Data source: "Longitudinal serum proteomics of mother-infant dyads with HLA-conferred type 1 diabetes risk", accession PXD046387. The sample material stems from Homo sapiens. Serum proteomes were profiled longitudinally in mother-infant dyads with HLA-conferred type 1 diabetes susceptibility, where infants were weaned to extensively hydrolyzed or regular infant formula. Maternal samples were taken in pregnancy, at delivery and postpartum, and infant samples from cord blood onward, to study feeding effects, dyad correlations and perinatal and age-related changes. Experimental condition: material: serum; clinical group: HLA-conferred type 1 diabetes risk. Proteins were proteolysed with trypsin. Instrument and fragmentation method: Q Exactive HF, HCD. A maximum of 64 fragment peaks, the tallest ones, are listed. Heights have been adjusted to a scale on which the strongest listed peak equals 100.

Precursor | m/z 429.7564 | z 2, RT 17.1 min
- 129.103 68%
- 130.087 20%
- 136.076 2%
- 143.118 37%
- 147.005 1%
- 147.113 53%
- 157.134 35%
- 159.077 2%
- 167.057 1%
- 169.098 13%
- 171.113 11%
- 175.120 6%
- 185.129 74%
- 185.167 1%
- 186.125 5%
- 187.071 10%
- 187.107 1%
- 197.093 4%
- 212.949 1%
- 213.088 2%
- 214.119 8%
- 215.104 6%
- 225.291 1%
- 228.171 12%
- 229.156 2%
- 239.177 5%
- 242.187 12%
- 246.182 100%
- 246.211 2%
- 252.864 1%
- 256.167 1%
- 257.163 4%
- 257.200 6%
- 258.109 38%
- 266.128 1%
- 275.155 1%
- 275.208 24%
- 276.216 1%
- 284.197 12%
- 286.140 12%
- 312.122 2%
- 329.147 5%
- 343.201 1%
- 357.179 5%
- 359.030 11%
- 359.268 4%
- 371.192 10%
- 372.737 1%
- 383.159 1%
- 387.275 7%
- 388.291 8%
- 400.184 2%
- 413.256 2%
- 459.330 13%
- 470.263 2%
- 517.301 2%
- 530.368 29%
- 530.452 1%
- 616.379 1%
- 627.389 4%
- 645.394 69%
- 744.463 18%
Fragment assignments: 147.113 = y1 +K | 275.208 = y2 +K | 388.291 = y3 +L | 459.330 = y4 +A | 530.368 = y5 +A | 645.394 = y6 +D | 744.463 = y7 +V | 372.737 = y7^2+ | 214.119 = b2 +(+43.01)-AV | 329.147 = b3 +D | 400.184 = b4 +A | 129.103 = y1-H2O | 130.087 = y1-NH3 | 257.200 = y2-H2O | 627.389 = y6-H2O | 186.125 = a2 | 256.167 = internal AAL | 258.109 = internal DAA | 286.140 = internal VDA | 357.179 = internal VDAA | 371.192 = internal DAAL
Shortlist:
- (+43.01)-AVDAALKK | 70%
- anything else | 30%